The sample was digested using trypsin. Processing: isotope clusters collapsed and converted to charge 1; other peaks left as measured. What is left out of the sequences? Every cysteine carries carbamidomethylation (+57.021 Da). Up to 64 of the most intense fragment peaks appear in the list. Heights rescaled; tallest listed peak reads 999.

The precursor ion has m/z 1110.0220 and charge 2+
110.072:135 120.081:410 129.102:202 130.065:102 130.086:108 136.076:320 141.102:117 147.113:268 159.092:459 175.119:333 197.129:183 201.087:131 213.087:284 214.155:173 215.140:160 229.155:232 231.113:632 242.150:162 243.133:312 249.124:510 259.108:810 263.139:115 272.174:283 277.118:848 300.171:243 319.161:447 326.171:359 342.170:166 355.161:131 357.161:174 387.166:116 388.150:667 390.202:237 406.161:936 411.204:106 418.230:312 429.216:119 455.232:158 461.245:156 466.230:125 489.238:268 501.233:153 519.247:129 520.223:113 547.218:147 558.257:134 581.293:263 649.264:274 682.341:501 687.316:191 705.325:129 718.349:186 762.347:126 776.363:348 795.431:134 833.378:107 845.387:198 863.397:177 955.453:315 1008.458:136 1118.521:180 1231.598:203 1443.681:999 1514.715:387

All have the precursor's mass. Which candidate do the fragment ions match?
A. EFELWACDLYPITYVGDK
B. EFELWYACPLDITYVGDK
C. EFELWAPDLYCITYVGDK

Chosen: C (EFELWAPDLYCITYVGDK).

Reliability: confident
Interpreted peaks: 120.08 [immonium F]; 129.10 [y1-H2O]; 130.09 [y1-NH3]; 136.08 [immonium Y]; 147.11 [y1]; 159.09 [immonium W]; 197.13 [int. IT-H2O]; 213.09 [int. PD]; 215.14 [int. IT]; 243.13 [int. EL]; 249.12 [a2]; 259.11 [b2-H2O]; 263.14 [int. YV]; 272.17 [int. LW-CO]; 277.12 [b2]; 300.17 [int. LW]; 319.16 [y3]; 326.17 [int. PDL]; 388.15 [b3-H2O]; 390.20 [int. FEL]; 406.16 [b3]; 411.20 [int. ELW-H2O]; 418.23 [y4]; 429.22 [int. ELW]; 489.24 [int. PDLY]; 501.23 [b4-H2O]; 519.25 [b4]; 581.29 [y5]; 649.26 [int. PDLYC]; 682.34 [y6]; 687.32 [b5-H2O]; 705.33 [b5]; 762.35 [int. PDLYCI]; 776.36 [b6]; 795.43 [y7]; 955.45 [y8]; 1118.52 [y9]; 1231.60 [y10]; 1443.68 [y12]; 1514.72 [y13]